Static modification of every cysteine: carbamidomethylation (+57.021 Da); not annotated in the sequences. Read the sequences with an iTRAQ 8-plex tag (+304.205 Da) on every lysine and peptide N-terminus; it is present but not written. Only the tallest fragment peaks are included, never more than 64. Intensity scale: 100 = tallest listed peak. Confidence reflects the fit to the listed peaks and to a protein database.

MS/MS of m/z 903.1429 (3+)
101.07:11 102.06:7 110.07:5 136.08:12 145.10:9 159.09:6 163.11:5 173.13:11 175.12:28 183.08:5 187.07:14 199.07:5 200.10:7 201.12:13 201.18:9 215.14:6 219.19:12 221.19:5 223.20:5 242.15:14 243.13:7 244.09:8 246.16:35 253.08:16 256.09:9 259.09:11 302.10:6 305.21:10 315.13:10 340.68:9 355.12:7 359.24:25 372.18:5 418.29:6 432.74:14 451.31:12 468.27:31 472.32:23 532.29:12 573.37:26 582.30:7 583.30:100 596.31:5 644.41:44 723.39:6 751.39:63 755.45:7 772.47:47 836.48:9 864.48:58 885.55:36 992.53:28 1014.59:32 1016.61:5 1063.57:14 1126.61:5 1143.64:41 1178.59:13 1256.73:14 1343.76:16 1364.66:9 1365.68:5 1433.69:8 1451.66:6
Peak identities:
583.30 b2
751.39 b4
864.48 b5
772.47 y7
644.41 y6
1143.64 y10
885.55 y8
246.16 y2
1014.59 y9
468.27 b1
175.12 y1
992.53 b6
573.37 y5
359.24 y3
472.32 y4
1343.76 y12
187.07 int(AD)
242.15 int(IQ)
1063.57 b7
1256.73 y11
1178.59 b8
201.12 int(SL)
136.08 Imm-Y
101.07 Imm-Q
259.09 int(EE)
173.13 int(SL-CO)
315.13 int(QAD)
1364.66 b10
836.48 a5
1433.69 b11-H2O
244.09 int(ADG)
243.13 int(LE)
200.10 int(QA)
755.45 y7-NH3
102.06 Imm-E
215.14 int(TL)
302.10 int(DGE)
723.39 a4
1126.61 y10-NH3
596.31 int(PAIQAD)
Likeliest peptide: YDPAIQADGESLEELQATLIAR
Confidence: high, 99%
PTMs: only the fixed ones
Precursor mass error: +1.8 ppm
Explained intensity: 82%
Bonds covered: 19 of 21
Protein match: Putative von Willebrand factor A domain-containing protein 7 (C7M84_010982, A0A3R7NYX3)
Order not shown by the fragments: P3-A4, G9-E10

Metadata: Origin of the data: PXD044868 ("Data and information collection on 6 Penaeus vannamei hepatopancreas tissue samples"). The material is from Penaeus vannamei. Sample conditions: material: hepatopancreas; treatment: white spot syndrome virus infection; time: 12 h post infection. Digestion: trypsin. Instrument | Q Exactive HF.